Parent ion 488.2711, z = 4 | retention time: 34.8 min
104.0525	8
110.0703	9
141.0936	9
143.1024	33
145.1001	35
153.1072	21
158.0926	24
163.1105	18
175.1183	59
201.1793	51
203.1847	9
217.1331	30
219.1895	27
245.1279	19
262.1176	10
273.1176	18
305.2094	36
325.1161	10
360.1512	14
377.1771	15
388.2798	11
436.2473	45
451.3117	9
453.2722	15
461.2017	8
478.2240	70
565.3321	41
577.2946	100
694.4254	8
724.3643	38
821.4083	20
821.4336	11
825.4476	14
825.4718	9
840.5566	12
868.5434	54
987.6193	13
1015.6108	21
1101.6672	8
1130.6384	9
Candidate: [iTRAQ8plex]-MK[iTRAQ8plex]FNPFVTSDR
Match confidence: high
Alternatives: nothing close
Modifications: an iTRAQ 8-plex tag on the N-terminus and an iTRAQ 8-plex tag on K2
Calculated mass: 1949.0654 Da
Mass error: -5.2 ppm
Intensity explained: 68%
Bond coverage: 9 of 10
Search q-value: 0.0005
From protein: Large ribosomal subunit protein uL24 (Rpl26, P61255)
Location: 1-11
Species: Mus musculus
Observed mass: 1949.055 Da
Stretches of unproven order: S9-D10
Ions assigned: 104.05 -> immonium M, 158.09 -> y1-17, 175.12 -> y1, 217.13 -> internal PF-28, 245.13 -> internal PF, 262.12 -> internal FN, 273.12 -> y2-17, 305.21 -> cleaved tag, 360.15 -> y3-17, 377.18 -> y3, 436.25 -> b1, 461.20 -> y4-17, 478.22 -> y4, 565.33 -> b4^2, 577.29 -> y5, 724.36 -> y6, 821.41 -> y7, 840.56 -> a2, 868.54 -> b2, 987.62 -> a3, 1015.61 -> b3

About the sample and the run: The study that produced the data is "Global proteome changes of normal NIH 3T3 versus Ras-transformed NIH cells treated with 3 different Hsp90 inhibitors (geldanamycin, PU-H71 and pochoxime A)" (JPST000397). The sample under study is from Mus musculus. Conditions of this sample: material: cultured fibroblast cells; time: 24 h treatment; medium: DMEM with 10% fetal bovine serum; mixed in run: normal NIH-3T3 and Ras-transformed NIH-3T3 cells treated with vehicle (DMSO), geldanamycin, PU-H71 or pochoxime A. The sample was digested using trypsin. Measured on TripleTOF 5600.